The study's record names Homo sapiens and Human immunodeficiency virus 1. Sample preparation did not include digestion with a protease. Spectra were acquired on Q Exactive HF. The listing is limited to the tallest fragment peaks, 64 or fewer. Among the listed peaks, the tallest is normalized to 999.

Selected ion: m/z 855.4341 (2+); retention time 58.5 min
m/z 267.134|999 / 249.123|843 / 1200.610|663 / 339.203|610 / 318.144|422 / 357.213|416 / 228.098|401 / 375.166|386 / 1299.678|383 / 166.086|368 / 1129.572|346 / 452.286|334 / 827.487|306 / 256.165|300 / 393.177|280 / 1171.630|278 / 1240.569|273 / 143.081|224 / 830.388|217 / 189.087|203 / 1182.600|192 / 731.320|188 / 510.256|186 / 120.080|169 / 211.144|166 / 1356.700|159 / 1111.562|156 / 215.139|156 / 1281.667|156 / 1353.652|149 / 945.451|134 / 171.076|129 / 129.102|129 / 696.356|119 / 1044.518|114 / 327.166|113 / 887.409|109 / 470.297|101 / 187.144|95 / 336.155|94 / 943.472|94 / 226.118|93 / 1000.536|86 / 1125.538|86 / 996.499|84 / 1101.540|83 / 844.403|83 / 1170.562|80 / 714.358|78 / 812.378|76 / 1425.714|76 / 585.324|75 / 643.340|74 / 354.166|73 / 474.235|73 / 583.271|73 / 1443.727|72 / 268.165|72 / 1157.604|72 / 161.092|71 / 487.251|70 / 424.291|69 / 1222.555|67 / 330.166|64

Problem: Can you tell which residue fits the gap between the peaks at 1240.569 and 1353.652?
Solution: A difference of 113.083 is observed; it matches leucine or isoleucine (L/I), residue mass 113.084.

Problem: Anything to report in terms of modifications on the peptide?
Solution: Nope.

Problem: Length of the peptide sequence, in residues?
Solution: 17 residues long.

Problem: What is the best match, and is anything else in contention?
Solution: AALTIDEKGTEAVGSTF, probability 0.99

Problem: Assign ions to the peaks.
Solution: y(1) +F at 166.09, y(2) +T at 267.13, y(3) +S at 354.17, y(5) +VG at 510.26, y(10) at 996.50, y(11) +E at 1125.54, y(12) +D at 1240.57, y(13) +I at 1353.65, b(2) +AA at 143.08, b(3) +L at 256.17, b(4) +T at 357.21, b(5) +I at 470.30, b(6) +D at 585.32, b(10) at 1000.54, b(11) +E at 1129.57, b(12) +A at 1200.61, b(13) +V at 1299.68, b(14) +G at 1356.70, b(15) +S at 1443.73, y(2)-H2O at 249.12, y(3)-H2O at 336.16, y(4)-H2O at 393.18, y(12)-H2O at 1222.56, b(4)-H2O at 339.20, b(5)-H2O at 452.29, b(7)-H2O at 696.36, b(11)-H2O at 1111.56, b(12)-H2O at 1182.60, b(13)-H2O at 1281.67, b(15)-H2O at 1425.71, int. ST-CO at 161.09, int. ST-H2O at 171.08, int. LT-CO at 187.14, int. ST at 189.09, int. LT at 215.14, int. TID at 330.17, imm(F) at 120.08

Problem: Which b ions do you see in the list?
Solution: b2, b3, b4, b5, b6, b10, b11, b12, b13, b14 and b15.

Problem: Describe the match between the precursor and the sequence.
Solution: By calculation the m/z is 855.4332, which means an error of +1.0 ppm.

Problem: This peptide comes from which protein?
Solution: Alpha-1-antiproteinase (SERPINA1, P34955, Bos taurus), residues 358 to 374.

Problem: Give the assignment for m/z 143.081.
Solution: The signal at m/z 143.081 is annotated b(2): the first 2 residues (AA), charge 1+.